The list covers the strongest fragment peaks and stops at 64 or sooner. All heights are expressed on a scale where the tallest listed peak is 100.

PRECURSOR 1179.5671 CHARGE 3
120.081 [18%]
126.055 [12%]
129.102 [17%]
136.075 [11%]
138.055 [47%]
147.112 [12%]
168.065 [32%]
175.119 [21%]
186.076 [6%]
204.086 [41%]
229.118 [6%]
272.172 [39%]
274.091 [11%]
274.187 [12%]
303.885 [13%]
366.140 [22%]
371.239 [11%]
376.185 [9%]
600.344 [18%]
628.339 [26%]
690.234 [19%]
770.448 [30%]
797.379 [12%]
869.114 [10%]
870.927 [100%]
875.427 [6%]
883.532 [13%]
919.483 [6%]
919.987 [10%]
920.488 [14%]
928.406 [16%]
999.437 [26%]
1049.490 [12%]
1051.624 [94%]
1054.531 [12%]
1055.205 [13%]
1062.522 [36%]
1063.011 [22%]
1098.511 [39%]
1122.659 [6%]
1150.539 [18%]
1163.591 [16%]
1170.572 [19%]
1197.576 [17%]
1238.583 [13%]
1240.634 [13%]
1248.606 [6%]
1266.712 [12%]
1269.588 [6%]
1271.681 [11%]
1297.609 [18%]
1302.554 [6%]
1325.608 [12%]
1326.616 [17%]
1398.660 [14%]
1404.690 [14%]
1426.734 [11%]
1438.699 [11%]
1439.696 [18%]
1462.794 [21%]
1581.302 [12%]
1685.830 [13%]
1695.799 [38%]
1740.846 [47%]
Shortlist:
- AGPDVVEMEAVVSEPSAGAPGC[+57.0215]C[+57.0215]SGAPALGLTQVPR	0.90
Modifications: carbamidomethylation on C22 and carbamidomethylation on C23
Molecular formula: C148H242N42O52S3
Precursor mass error: +1.4 ppm
Explained intensity: 46%
Cleavages seen: 16 of 35
Taxon: Homo sapiens
Measured neutral mass: 3535.679 Da
Labelled peaks: 175.119 is y1, 272.172 is y2, 371.239 is y3, 600.344 is y5, 770.448 is y7, 883.532 is y8, 1051.624 is y10, 1122.659 is y11, 1266.712 is y13, 1426.734 is y14, 1740.846 is y17, 870.927 is y17++, 1062.522 is y22++, 928.406 is b9, 999.437 is b10, 1098.511 is b11, 1197.576 is b12, 1695.799 is y34-H2O++, 229.118 is VE internal

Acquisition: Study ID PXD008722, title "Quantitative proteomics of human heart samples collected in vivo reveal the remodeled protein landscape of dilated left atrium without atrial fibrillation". Taxon: Homo sapiens. Recorded for this sample: material: right atrium biopsy; clinical group: mitral valve regurgitation; fraction: 1. Enzyme: trypsin. Fragmentation: HCD; instrument: Q Exactive.